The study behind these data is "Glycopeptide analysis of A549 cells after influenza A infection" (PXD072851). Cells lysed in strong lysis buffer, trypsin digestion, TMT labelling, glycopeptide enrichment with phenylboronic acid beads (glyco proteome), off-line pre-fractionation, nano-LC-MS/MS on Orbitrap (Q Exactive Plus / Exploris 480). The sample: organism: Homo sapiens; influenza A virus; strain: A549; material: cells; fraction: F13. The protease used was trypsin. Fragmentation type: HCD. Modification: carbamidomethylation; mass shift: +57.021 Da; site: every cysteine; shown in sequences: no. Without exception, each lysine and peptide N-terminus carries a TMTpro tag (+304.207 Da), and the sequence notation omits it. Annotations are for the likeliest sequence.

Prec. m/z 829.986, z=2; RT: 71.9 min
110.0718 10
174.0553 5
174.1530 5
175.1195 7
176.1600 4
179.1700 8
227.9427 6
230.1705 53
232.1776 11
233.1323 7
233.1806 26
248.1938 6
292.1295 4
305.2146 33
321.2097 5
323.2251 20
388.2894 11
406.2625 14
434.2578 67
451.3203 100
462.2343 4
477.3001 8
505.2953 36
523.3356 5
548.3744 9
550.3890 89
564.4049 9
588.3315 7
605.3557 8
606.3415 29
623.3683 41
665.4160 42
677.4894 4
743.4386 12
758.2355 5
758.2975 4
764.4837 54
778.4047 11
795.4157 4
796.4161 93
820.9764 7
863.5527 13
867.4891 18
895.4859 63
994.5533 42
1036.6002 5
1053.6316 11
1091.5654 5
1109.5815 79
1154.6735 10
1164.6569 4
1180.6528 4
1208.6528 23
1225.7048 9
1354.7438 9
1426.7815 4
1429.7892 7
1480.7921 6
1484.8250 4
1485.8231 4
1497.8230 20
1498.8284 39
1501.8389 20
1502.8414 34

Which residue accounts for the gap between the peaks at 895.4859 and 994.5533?
Gap: 99.0674 | Match: valine (V) | Residue mass: 99.0684

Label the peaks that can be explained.
451.3203	y(1) +K
550.3890	y(2) +V
665.4160	y(3) +D
764.4837	y(4) +V
863.5527	y(5) +V
1053.6316	y(6) +W(+3.99)
1154.6735	y(7) +T
1225.7048	y(8) +A
434.2578	b(1) +E
505.2953	b(2) +A
606.3415	b(3) +T
796.4161	b(4) +W(+3.99)
895.4859	b(5) +V
994.5533	b(6) +V
1109.5815	b(7) +D
1208.6528	b(8) +V
1036.6002	y(6)-17
588.3315	b(3)-18
778.4047	b(4)-18
1091.5654	b(7)-18
406.2625	a(1)
477.3001	a(2)
867.4891	a(5)
1180.6528	a(8)
820.9764	parent-18^2+
292.1295	int. TW(+3.99)
462.2343	int. ATW(+3.99)V
305.2146	whole tag

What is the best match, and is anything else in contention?
#1 EATW(+3.99)VVDVK	90%

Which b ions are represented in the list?
b1, b2, b3, b4, b5, b6, b7 and b8.